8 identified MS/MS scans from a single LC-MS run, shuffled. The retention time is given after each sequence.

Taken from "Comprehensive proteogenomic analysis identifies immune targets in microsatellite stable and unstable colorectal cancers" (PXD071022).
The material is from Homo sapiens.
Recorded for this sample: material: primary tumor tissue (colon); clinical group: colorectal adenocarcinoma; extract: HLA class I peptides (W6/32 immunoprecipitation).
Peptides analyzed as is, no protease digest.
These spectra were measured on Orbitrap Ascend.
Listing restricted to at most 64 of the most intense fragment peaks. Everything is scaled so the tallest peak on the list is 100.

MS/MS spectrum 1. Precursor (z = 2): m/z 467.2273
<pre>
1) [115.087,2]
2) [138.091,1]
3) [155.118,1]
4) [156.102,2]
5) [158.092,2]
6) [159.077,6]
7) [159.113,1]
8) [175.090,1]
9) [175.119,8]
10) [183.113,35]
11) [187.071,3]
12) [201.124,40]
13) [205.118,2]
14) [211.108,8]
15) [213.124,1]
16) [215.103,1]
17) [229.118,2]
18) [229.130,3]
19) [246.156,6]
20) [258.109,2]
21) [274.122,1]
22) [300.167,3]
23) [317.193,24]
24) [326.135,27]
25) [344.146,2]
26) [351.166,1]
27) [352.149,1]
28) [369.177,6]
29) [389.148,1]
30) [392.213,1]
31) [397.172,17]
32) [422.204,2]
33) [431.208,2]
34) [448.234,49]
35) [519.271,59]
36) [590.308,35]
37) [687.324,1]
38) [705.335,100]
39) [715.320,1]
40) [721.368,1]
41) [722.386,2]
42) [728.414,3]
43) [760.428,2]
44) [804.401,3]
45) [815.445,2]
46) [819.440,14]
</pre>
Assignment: EVDAAMAAR
Confidence: very strong
Next best: none
Fragment annotation:
<pre>
1) [115.087,2] <n/a>
2) [138.091,1] <n/a>
3) [155.118,1] <n/a>
4) [156.102,2] <n/a>
5) [158.092,2] <y1-NH3>
6) [159.077,6] <int(DA-CO)>
7) [159.113,1] <n/a>
8) [175.090,1] <n/a>
9) [175.119,8] <y1>
10) [183.113,35] <n/a>
11) [187.071,3] <int(DA)>
12) [201.124,40] <a2>
13) [205.118,2] <n/a>
14) [211.108,8] <b2-H2O>
15) [213.124,1] <n/a>
16) [215.103,1] <int(VD)>
17) [229.118,2] <b2>
18) [229.130,3] <y2-NH3>
19) [246.156,6] <y2>
20) [258.109,2] <int(DAA)>
21) [274.122,1] <int(AAM)>
22) [300.167,3] <y3-NH3>
23) [317.193,24] <y3>
24) [326.135,27] <b3-H2O>
25) [344.146,2] <b3>
26) [351.166,1] <n/a>
27) [352.149,1] <n/a>
28) [369.177,6] <n/a>
29) [389.148,1] <int(DAAM)>
30) [392.213,1] <n/a>
31) [397.172,17] <b4-H2O>
32) [422.204,2] <n/a>
33) [431.208,2] <y4-NH3>
34) [448.234,49] <y4>
35) [519.271,59] <y5>
36) [590.308,35] <y6>
37) [687.324,1] <y7-H2O>
38) [705.335,100] <y7>
39) [715.320,1] <n/a>
40) [721.368,1] <n/a>
41) [722.386,2] <n/a>
42) [728.414,3] <n/a>
43) [760.428,2] <n/a>
44) [804.401,3] <y8>
45) [815.445,2] <n/a>
46) [819.440,14] <n/a>
</pre>
Recorded at 27.8 min

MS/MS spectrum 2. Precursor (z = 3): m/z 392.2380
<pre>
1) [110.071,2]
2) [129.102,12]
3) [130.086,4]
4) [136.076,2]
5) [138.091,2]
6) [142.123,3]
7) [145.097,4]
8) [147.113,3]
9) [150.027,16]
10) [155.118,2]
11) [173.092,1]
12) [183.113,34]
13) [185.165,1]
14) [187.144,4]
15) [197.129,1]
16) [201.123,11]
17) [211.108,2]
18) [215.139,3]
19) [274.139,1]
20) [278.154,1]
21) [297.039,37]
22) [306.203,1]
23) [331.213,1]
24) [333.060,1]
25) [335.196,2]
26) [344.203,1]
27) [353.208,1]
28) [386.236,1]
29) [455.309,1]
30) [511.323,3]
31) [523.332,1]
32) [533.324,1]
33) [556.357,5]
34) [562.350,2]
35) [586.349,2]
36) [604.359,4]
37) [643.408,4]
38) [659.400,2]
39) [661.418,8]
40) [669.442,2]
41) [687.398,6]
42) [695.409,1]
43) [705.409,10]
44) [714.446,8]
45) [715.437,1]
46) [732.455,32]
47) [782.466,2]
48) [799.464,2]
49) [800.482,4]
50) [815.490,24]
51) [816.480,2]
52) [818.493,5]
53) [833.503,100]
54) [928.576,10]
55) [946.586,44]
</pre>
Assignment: EVITAVRKMK
Confidence: very strong
Next best: none
Fragment annotation:
<pre>
1) [110.071,2] <n/a>
2) [129.102,12] <y1-H2O>
3) [130.086,4] <y1-NH3>
4) [136.076,2] <n/a>
5) [138.091,2] <n/a>
6) [142.123,3] <n/a>
7) [145.097,4] <int(TA-CO)>
8) [147.113,3] <y1>
9) [150.027,16] <n/a>
10) [155.118,2] <n/a>
11) [173.092,1] <int(TA)>
12) [183.113,34] <n/a>
13) [185.165,1] <n/a>
14) [187.144,4] <int(IT-CO)>
15) [197.129,1] <int(IT-H2O)>
16) [201.123,11] <a2>
17) [211.108,2] <b2-H2O>
18) [215.139,3] <int(IT)>
19) [274.139,1] <n/a>
20) [278.154,1] <y2>
21) [297.039,37] <n/a>
22) [306.203,1] <n/a>
23) [331.213,1] <y5++>
24) [333.060,1] <n/a>
25) [335.196,2] <n/a>
26) [344.203,1] <n/a>
27) [353.208,1] <n/a>
28) [386.236,1] <precursor-H2O+++>
29) [455.309,1] <int(AVRK)>
30) [511.323,3] <n/a>
31) [523.332,1] <y9++>
32) [533.324,1] <n/a>
33) [556.357,5] <n/a>
34) [562.350,2] <y4>
35) [586.349,2] <n/a>
36) [604.359,4] <n/a>
37) [643.408,4] <n/a>
38) [659.400,2] <n/a>
39) [661.418,8] <y5>
40) [669.442,2] <n/a>
41) [687.398,6] <n/a>
42) [695.409,1] <n/a>
43) [705.409,10] <n/a>
44) [714.446,8] <n/a>
45) [715.437,1] <n/a>
46) [732.455,32] <y6>
47) [782.466,2] <n/a>
48) [799.464,2] <n/a>
49) [800.482,4] <n/a>
50) [815.490,24] <y7-H2O>
51) [816.480,2] <y7-NH3>
52) [818.493,5] <n/a>
53) [833.503,100] <y7>
54) [928.576,10] <y8-H2O>
55) [946.586,44] <y8>
</pre>
Recorded at 32.0 min

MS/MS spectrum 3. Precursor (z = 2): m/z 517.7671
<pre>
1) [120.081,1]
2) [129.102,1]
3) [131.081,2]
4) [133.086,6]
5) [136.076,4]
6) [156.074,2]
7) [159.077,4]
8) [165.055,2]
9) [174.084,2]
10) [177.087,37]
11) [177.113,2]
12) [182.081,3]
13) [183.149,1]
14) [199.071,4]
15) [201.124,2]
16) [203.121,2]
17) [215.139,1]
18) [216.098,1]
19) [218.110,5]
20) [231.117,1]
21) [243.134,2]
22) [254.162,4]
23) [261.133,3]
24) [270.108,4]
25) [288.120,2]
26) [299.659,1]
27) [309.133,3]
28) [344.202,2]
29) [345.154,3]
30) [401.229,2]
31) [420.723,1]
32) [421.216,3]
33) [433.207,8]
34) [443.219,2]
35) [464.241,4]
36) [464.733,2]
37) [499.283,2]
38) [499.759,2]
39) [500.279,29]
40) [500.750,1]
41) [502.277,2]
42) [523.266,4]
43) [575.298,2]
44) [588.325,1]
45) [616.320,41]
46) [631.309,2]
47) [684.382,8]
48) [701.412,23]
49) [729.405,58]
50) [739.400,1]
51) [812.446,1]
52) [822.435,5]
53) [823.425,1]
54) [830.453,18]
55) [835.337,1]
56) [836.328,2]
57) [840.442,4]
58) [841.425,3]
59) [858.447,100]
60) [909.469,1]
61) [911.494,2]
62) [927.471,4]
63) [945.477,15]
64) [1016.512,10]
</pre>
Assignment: RPFTNLESA
Confidence: very strong
Next best: none
Fragment annotation:
<pre>
1) [120.081,1] <Imm-F>
2) [129.102,1] <n/a>
3) [131.081,2] <n/a>
4) [133.086,6] <n/a>
5) [136.076,4] <n/a>
6) [156.074,2] <n/a>
7) [159.077,4] <y2-H2O>
8) [165.055,2] <n/a>
9) [174.084,2] <n/a>
10) [177.087,37] <y2>
11) [177.113,2] <n/a>
12) [182.081,3] <n/a>
13) [183.149,1] <n/a>
14) [199.071,4] <n/a>
15) [201.124,2] <n/a>
16) [203.121,2] <n/a>
17) [215.139,1] <int(LE-CO)>
18) [216.098,1] <int(TN)>
19) [218.110,5] <n/a>
20) [231.117,1] <n/a>
21) [243.134,2] <int(LE)>
22) [254.162,4] <b2>
23) [261.133,3] <n/a>
24) [270.108,4] <n/a>
25) [288.120,2] <y3-H2O>
26) [299.659,1] <b5-H2O++>
27) [309.133,3] <n/a>
28) [344.202,2] <n/a>
29) [345.154,3] <n/a>
30) [401.229,2] <b3>
31) [420.723,1] <b7-H2O++>
32) [421.216,3] <b7-NH3++>
33) [433.207,8] <n/a>
34) [443.219,2] <n/a>
35) [464.241,4] <b8-H2O++>
36) [464.733,2] <b8-NH3++>
37) [499.283,2] <n/a>
38) [499.759,2] <n/a>
39) [500.279,29] <n/a>
40) [500.750,1] <n/a>
41) [502.277,2] <b4>
42) [523.266,4] <n/a>
43) [575.298,2] <n/a>
44) [588.325,1] <a5>
45) [616.320,41] <b5>
46) [631.309,2] <n/a>
47) [684.382,8] <n/a>
48) [701.412,23] <a6>
49) [729.405,58] <b6>
50) [739.400,1] <n/a>
51) [812.446,1] <n/a>
52) [822.435,5] <n/a>
53) [823.425,1] <n/a>
54) [830.453,18] <a7>
55) [835.337,1] <n/a>
56) [836.328,2] <n/a>
57) [840.442,4] <b7-H2O>
58) [841.425,3] <b7-NH3>
59) [858.447,100] <b7>
60) [909.469,1] <n/a>
61) [911.494,2] <n/a>
62) [927.471,4] <b8-H2O>
63) [945.477,15] <b8>
64) [1016.512,10] <n/a>
</pre>
Recorded at 52.0 min

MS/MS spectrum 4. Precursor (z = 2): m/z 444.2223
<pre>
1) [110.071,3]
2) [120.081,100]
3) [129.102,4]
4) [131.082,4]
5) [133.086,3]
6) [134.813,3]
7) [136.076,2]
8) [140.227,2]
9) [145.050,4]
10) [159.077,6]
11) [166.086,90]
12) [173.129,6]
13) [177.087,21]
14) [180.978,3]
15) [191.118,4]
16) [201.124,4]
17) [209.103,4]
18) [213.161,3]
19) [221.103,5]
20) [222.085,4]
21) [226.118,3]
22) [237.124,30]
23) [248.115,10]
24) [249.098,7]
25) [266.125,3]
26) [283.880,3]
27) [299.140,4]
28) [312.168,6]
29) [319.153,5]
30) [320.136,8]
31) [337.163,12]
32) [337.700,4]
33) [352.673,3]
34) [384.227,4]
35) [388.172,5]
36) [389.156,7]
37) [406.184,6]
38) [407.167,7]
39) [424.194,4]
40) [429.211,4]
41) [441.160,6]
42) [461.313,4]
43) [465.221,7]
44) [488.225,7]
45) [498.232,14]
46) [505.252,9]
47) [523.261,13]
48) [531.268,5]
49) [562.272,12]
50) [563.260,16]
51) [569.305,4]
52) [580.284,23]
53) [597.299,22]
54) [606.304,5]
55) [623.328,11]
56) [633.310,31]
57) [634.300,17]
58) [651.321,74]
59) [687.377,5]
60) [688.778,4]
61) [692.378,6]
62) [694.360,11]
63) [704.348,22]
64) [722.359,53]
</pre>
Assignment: QHASVGAAF
Confidence: very strong
Next best: none
Fragment annotation:
<pre>
1) [110.071,3] <Imm-H>
2) [120.081,100] <Imm-F>
3) [129.102,4] <n/a>
4) [131.082,4] <int(AS-CO)>
5) [133.086,3] <n/a>
6) [134.813,3] <n/a>
7) [136.076,2] <n/a>
8) [140.227,2] <n/a>
9) [145.050,4] <n/a>
10) [159.077,6] <int(AS)>
11) [166.086,90] <y1>
12) [173.129,6] <n/a>
13) [177.087,21] <n/a>
14) [180.978,3] <n/a>
15) [191.118,4] <n/a>
16) [201.124,4] <n/a>
17) [209.103,4] <int(HA)>
18) [213.161,3] <n/a>
19) [221.103,5] <n/a>
20) [222.085,4] <n/a>
21) [226.118,3] <n/a>
22) [237.124,30] <y2>
23) [248.115,10] <b2-H2O>
24) [249.098,7] <b2-NH3>
25) [266.125,3] <b2>
26) [283.880,3] <n/a>
27) [299.140,4] <n/a>
28) [312.168,6] <n/a>
29) [319.153,5] <b3-H2O>
30) [320.136,8] <b3-NH3>
31) [337.163,12] <b3>
32) [337.700,4] <n/a>
33) [352.673,3] <n/a>
34) [384.227,4] <n/a>
35) [388.172,5] <n/a>
36) [389.156,7] <n/a>
37) [406.184,6] <b4-H2O>
38) [407.167,7] <b4-NH3>
39) [424.194,4] <b4>
40) [429.211,4] <n/a>
41) [441.160,6] <n/a>
42) [461.313,4] <n/a>
43) [465.221,7] <n/a>
44) [488.225,7] <n/a>
45) [498.232,14] <n/a>
46) [505.252,9] <b5-H2O>
47) [523.261,13] <b5>
48) [531.268,5] <n/a>
49) [562.272,12] <b6-H2O>
50) [563.260,16] <b6-NH3>
51) [569.305,4] <n/a>
52) [580.284,23] <b6>
53) [597.299,22] <n/a>
54) [606.304,5] <n/a>
55) [623.328,11] <a7>
56) [633.310,31] <b7-H2O>
57) [634.300,17] <b7-NH3>
58) [651.321,74] <b7>
59) [687.377,5] <n/a>
60) [688.778,4] <n/a>
61) [692.378,6] <n/a>
62) [694.360,11] <a8>
63) [704.348,22] <b8-H2O>
64) [722.359,53] <b8>
</pre>
Recorded at 41.8 min

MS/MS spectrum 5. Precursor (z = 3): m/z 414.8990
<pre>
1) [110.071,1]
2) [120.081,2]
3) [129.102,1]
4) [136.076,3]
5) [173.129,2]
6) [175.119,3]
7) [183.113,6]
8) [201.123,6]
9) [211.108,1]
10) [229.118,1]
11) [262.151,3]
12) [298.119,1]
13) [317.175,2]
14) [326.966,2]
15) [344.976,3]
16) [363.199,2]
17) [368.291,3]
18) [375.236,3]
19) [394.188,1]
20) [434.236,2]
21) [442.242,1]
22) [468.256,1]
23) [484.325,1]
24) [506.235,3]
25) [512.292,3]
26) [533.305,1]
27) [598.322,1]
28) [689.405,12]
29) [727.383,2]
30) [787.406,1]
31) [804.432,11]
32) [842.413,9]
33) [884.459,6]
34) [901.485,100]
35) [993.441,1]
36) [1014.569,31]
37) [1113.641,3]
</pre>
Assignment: EVLPDRVATSR
Confidence: very strong
Next best: none
Fragment annotation:
<pre>
1) [110.071,1] <n/a>
2) [120.081,2] <n/a>
3) [129.102,1] <n/a>
4) [136.076,3] <n/a>
5) [173.129,2] <n/a>
6) [175.119,3] <y1>
7) [183.113,6] <n/a>
8) [201.123,6] <a2>
9) [211.108,1] <b2-H2O>
10) [229.118,1] <b2>
11) [262.151,3] <y2>
12) [298.119,1] <n/a>
13) [317.175,2] <n/a>
14) [326.966,2] <n/a>
15) [344.976,3] <n/a>
16) [363.199,2] <y3>
17) [368.291,3] <n/a>
18) [375.236,3] <n/a>
19) [394.188,1] <n/a>
20) [434.236,2] <y4>
21) [442.242,1] <y8-H2O++>
22) [468.256,1] <int(PDRV)>
23) [484.325,1] <n/a>
24) [506.235,3] <n/a>
25) [512.292,3] <n/a>
26) [533.305,1] <y5>
27) [598.322,1] <n/a>
28) [689.405,12] <y6>
29) [727.383,2] <n/a>
30) [787.406,1] <y7-NH3>
31) [804.432,11] <y7>
32) [842.413,9] <n/a>
33) [884.459,6] <y8-NH3>
34) [901.485,100] <y8>
35) [993.441,1] <n/a>
36) [1014.569,31] <y9>
37) [1113.641,3] <y10>
</pre>
Recorded at 38.6 min

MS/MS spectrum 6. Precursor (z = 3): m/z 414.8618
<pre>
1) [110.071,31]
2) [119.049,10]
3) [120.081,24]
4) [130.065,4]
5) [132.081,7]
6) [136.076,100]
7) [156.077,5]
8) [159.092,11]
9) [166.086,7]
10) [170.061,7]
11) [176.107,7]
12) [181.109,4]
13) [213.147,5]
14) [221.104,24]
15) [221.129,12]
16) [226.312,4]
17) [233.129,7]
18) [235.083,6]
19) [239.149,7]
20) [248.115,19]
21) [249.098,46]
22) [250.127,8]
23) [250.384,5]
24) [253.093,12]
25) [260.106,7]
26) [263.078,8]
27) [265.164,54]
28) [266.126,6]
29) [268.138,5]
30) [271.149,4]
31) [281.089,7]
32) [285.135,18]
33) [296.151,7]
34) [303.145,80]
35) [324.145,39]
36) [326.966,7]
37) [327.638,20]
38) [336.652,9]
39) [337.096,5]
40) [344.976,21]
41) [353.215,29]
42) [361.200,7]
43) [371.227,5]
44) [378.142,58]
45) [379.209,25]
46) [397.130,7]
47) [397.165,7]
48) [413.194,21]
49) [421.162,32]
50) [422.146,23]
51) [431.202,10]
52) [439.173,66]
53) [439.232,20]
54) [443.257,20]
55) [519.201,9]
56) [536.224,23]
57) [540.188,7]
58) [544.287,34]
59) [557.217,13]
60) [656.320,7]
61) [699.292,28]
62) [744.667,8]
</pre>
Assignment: WHDPYIQHF
Confidence: very strong
Next best: none
Fragment annotation:
<pre>
1) [110.071,31] <Imm-H>
2) [119.049,10] <n/a>
3) [120.081,24] <Imm-F>
4) [130.065,4] <n/a>
5) [132.081,7] <n/a>
6) [136.076,100] <Imm-Y>
7) [156.077,5] <n/a>
8) [159.092,11] <Imm-W>
9) [166.086,7] <y1>
10) [170.061,7] <n/a>
11) [176.107,7] <n/a>
12) [181.109,4] <n/a>
13) [213.147,5] <n/a>
14) [221.104,24] <n/a>
15) [221.129,12] <n/a>
16) [226.312,4] <n/a>
17) [233.129,7] <n/a>
18) [235.083,6] <n/a>
19) [239.149,7] <n/a>
20) [248.115,19] <n/a>
21) [249.098,46] <n/a>
22) [250.127,8] <n/a>
23) [250.384,5] <n/a>
24) [253.093,12] <int(HD)>
25) [260.106,7] <n/a>
26) [263.078,8] <n/a>
27) [265.164,54] <n/a>
28) [266.126,6] <int(QH)>
29) [268.138,5] <n/a>
30) [271.149,4] <n/a>
31) [281.089,7] <n/a>
32) [285.135,18] <y2-H2O>
33) [296.151,7] <a2>
34) [303.145,80] <y2>
35) [324.145,39] <b2>
36) [326.966,7] <n/a>
37) [327.638,20] <n/a>
38) [336.652,9] <n/a>
39) [337.096,5] <n/a>
40) [344.976,21] <n/a>
41) [353.215,29] <n/a>
42) [361.200,7] <n/a>
43) [371.227,5] <n/a>
44) [378.142,58] <n/a>
45) [379.209,25] <int(IQH)>
46) [397.130,7] <n/a>
47) [397.165,7] <n/a>
48) [413.194,21] <y3-H2O>
49) [421.162,32] <b3-H2O>
50) [422.146,23] <n/a>
51) [431.202,10] <y3>
52) [439.173,66] <b3>
53) [439.232,20] <n/a>
54) [443.257,20] <n/a>
55) [519.201,9] <n/a>
56) [536.224,23] <b4>
57) [540.188,7] <n/a>
58) [544.287,34] <y4>
59) [557.217,13] <n/a>
60) [656.320,7] <n/a>
61) [699.292,28] <b5>
62) [744.667,8] <n/a>
</pre>
Recorded at 73.4 min

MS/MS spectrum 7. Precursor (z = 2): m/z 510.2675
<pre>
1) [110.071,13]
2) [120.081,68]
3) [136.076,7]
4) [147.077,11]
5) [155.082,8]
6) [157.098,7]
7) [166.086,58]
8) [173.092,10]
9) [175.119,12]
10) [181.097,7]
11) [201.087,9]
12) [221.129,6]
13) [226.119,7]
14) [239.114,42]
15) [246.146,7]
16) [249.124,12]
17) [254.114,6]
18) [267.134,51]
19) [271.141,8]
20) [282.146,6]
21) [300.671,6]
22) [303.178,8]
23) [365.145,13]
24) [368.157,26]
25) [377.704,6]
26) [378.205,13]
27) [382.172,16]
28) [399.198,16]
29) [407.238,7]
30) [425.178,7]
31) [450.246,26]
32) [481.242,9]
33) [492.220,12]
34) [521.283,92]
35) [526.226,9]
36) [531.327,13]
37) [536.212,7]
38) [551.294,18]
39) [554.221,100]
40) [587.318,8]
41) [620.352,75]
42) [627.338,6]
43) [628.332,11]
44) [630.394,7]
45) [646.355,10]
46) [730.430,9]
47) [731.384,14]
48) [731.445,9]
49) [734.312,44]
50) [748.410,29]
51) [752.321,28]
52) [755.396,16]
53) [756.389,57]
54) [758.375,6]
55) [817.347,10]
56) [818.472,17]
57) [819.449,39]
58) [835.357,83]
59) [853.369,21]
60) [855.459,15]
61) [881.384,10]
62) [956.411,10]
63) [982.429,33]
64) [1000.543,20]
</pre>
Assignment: EAAQVAFQR
Confidence: very strong
Next best: none
Fragment annotation:
<pre>
1) [110.071,13] <n/a>
2) [120.081,68] <Imm-F>
3) [136.076,7] <n/a>
4) [147.077,11] <n/a>
5) [155.082,8] <n/a>
6) [157.098,7] <n/a>
7) [166.086,58] <n/a>
8) [173.092,10] <a2>
9) [175.119,12] <y1>
10) [181.097,7] <n/a>
11) [201.087,9] <b2>
12) [221.129,6] <n/a>
13) [226.119,7] <n/a>
14) [239.114,42] <n/a>
15) [246.146,7] <n/a>
16) [249.124,12] <n/a>
17) [254.114,6] <b3-H2O>
18) [267.134,51] <n/a>
19) [271.141,8] <int(AAQ)>
20) [282.146,6] <n/a>
21) [300.671,6] <n/a>
22) [303.178,8] <y2>
23) [365.145,13] <n/a>
24) [368.157,26] <n/a>
25) [377.704,6] <n/a>
26) [378.205,13] <n/a>
27) [382.172,16] <b4-H2O>
28) [399.198,16] <n/a>
29) [407.238,7] <n/a>
30) [425.178,7] <n/a>
31) [450.246,26] <y3>
32) [481.242,9] <b5-H2O>
33) [492.220,12] <n/a>
34) [521.283,92] <y4>
35) [526.226,9] <n/a>
36) [531.327,13] <n/a>
37) [536.212,7] <n/a>
38) [551.294,18] <n/a>
39) [554.221,100] <n/a>
40) [587.318,8] <n/a>
41) [620.352,75] <y5>
42) [627.338,6] <n/a>
43) [628.332,11] <n/a>
44) [630.394,7] <n/a>
45) [646.355,10] <n/a>
46) [730.430,9] <n/a>
47) [731.384,14] <y6-NH3>
48) [731.445,9] <n/a>
49) [734.312,44] <n/a>
50) [748.410,29] <y6>
51) [752.321,28] <n/a>
52) [755.396,16] <n/a>
53) [756.389,57] <n/a>
54) [758.375,6] <n/a>
55) [817.347,10] <n/a>
56) [818.472,17] <n/a>
57) [819.449,39] <y7>
58) [835.357,83] <n/a>
59) [853.369,21] <n/a>
60) [855.459,15] <n/a>
61) [881.384,10] <n/a>
62) [956.411,10] <n/a>
63) [982.429,33] <n/a>
64) [1000.543,20] <n/a>
</pre>
Probable co-eluting peptide: THEGEPTTF, 2+, precursor 509.73. Ions: y1 166.086, b2 239.114, y2 267.134, b3 368.157, b4 425.178, b5 554.221, b7 752.321, b8 853.369
Recorded at 37.4 min

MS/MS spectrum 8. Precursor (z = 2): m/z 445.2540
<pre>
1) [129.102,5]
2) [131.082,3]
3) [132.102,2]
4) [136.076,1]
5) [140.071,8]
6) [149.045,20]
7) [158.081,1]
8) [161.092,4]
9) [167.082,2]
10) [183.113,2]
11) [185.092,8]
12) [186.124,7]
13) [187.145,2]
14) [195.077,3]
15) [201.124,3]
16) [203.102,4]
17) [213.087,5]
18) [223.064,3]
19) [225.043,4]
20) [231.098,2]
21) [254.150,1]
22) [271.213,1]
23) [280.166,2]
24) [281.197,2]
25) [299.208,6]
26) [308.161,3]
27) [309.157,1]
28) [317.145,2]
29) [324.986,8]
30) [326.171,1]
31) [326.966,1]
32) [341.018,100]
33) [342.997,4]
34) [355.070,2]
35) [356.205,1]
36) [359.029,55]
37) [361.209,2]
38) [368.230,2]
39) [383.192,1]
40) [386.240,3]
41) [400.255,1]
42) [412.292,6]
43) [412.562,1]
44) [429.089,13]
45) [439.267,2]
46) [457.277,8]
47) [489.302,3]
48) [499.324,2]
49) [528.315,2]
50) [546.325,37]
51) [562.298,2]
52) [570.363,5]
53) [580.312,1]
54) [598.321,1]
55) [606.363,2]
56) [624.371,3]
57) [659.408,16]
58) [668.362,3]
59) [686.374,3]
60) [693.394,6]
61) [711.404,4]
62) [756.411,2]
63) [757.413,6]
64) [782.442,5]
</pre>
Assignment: ETIGKISAA
Confidence: very strong
Next best: none
Fragment annotation:
<pre>
1) [129.102,5] <n/a>
2) [131.082,3] <n/a>
3) [132.102,2] <n/a>
4) [136.076,1] <n/a>
5) [140.071,8] <n/a>
6) [149.045,20] <n/a>
7) [158.081,1] <n/a>
8) [161.092,4] <y2>
9) [167.082,2] <n/a>
10) [183.113,2] <n/a>
11) [185.092,8] <n/a>
12) [186.124,7] <n/a>
13) [187.145,2] <n/a>
14) [195.077,3] <n/a>
15) [201.124,3] <n/a>
16) [203.102,4] <a2>
17) [213.087,5] <b2-H2O>
18) [223.064,3] <n/a>
19) [225.043,4] <n/a>
20) [231.098,2] <b2>
21) [254.150,1] <n/a>
22) [271.213,1] <n/a>
23) [280.166,2] <n/a>
24) [281.197,2] <n/a>
25) [299.208,6] <int(IGK)>
26) [308.161,3] <n/a>
27) [309.157,1] <n/a>
28) [317.145,2] <n/a>
29) [324.986,8] <n/a>
30) [326.171,1] <b3-H2O>
31) [326.966,1] <n/a>
32) [341.018,100] <n/a>
33) [342.997,4] <n/a>
34) [355.070,2] <n/a>
35) [356.205,1] <b7-H2O++>
36) [359.029,55] <n/a>
37) [361.209,2] <y4>
38) [368.230,2] <n/a>
39) [383.192,1] <b4-H2O>
40) [386.240,3] <int(GKIS)>
41) [400.255,1] <int(TIGK)>
42) [412.292,6] <int(IGKI)>
43) [412.562,1] <n/a>
44) [429.089,13] <n/a>
45) [439.267,2] <n/a>
46) [457.277,8] <n/a>
47) [489.302,3] <y5>
48) [499.324,2] <n/a>
49) [528.315,2] <y6-H2O>
50) [546.325,37] <y6>
51) [562.298,2] <n/a>
52) [570.363,5] <n/a>
53) [580.312,1] <n/a>
54) [598.321,1] <n/a>
55) [606.363,2] <n/a>
56) [624.371,3] <b6-H2O>
57) [659.408,16] <y7>
58) [668.362,3] <n/a>
59) [686.374,3] <n/a>
60) [693.394,6] <n/a>
61) [711.404,4] <b7-H2O>
62) [756.411,2] <n/a>
63) [757.413,6] <n/a>
64) [782.442,5] <b8-H2O>
</pre>
Recorded at 38.8 min